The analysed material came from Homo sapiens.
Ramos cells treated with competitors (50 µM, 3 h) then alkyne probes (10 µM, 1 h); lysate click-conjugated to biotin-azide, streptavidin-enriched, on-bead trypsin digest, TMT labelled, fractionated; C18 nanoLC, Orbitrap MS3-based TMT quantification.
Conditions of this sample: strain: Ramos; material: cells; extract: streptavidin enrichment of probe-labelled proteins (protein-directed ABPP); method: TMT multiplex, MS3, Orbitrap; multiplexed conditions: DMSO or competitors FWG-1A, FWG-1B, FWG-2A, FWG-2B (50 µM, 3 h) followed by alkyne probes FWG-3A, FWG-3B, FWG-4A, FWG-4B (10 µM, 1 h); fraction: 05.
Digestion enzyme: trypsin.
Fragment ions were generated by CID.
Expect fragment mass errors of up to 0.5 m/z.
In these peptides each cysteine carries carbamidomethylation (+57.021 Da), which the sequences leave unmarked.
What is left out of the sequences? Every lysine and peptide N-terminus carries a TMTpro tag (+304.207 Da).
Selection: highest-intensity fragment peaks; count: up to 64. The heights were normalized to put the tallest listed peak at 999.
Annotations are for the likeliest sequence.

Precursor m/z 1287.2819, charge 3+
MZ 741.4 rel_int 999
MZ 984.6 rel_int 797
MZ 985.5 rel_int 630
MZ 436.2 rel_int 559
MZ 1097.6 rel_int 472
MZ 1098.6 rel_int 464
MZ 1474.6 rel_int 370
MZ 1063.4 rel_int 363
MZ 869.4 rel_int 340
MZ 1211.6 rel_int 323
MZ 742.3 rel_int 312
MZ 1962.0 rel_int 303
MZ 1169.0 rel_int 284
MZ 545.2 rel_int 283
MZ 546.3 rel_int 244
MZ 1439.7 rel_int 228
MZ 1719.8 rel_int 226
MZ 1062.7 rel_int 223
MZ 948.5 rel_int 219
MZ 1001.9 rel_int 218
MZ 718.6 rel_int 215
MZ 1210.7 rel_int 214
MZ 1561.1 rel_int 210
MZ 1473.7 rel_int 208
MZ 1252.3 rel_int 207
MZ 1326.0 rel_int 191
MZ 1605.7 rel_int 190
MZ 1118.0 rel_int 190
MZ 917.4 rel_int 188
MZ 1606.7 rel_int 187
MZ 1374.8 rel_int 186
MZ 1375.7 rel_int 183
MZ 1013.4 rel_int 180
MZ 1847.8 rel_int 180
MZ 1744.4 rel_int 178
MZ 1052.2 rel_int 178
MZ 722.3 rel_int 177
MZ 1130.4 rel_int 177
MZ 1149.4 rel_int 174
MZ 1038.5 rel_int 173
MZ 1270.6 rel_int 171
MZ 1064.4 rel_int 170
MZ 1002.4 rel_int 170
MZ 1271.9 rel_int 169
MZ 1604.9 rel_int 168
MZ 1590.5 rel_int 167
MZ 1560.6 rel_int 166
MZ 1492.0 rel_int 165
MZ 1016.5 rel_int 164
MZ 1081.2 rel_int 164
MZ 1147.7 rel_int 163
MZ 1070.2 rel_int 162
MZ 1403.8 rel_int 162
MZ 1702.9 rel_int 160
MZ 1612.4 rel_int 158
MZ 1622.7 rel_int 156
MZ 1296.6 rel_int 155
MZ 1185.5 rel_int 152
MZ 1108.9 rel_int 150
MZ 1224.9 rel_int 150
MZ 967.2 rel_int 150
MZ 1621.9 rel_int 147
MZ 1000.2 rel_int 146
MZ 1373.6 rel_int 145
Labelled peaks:
y4: 545.2
y6 +PV: 741.4
y7 +Q: 869.4
y8 +D: 984.6
y9 +L: 1097.6
y10 +L: 1210.7
y13 +TM[+15.9949]Y: 1621.9
b1 +M: 436.2
b6: 948.5
b7 +D: 1063.4
b11: 1473.7
b16(2+): 1062.7
b20(2+): 1326.0
b24(2+): 1560.6
y14-NH3: 1719.8
y19-NH3(2+) or y19-H2O(2+): 1185.5
y6 isotope: 742.3
y8 isotope: 985.5
b7 isotope: 1064.4
y13 isotope: 1622.7
Plausible peptides:
1) MPGQTEDPAELMLENYDTM[+15.9949]YLLDQPVLEQR (confidence 70%)
2) MPGQTEDPAELM[+15.9949]LENYDTMYLLDQPVLEQR (confidence 20%)
The peaks do not settle the modification site.